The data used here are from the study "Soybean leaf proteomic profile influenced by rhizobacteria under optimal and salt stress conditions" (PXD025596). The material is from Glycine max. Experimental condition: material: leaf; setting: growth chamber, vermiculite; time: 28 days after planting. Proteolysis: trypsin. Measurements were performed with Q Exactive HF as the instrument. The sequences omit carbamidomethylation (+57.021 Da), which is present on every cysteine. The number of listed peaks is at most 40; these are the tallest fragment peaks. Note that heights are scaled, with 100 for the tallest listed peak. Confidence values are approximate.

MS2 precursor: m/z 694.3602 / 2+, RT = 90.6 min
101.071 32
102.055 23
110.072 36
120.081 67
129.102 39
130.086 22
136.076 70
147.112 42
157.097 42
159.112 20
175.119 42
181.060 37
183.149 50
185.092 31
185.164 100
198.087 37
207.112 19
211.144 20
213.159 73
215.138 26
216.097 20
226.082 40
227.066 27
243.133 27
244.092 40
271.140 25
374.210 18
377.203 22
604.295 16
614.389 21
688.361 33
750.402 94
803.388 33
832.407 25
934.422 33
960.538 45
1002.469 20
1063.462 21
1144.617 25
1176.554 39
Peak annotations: y1 (147.112), y3 (377.203), y6 (750.402), y8 (960.538), y10 (1144.617), b2 (244.092), y1-18 (129.102), y1-17 (130.086), b2-18 (226.082), b2-17 (227.066), a1 (101.071), a2 (216.097), internal-LPY (374.210), internal-PYLTE (604.295), immonium E (102.055), immonium Y (136.076)
Top hit: QDPSPLPYLTEK - 90%
Elemental formula: C63H98N14O21 | Bond coverage: 5 of 11 | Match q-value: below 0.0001 | Neutral mass: 1386.706 Da | Residues the ladder does not order: Q1-D2, P3-S4, P5-L6, P7-L9, T10-E11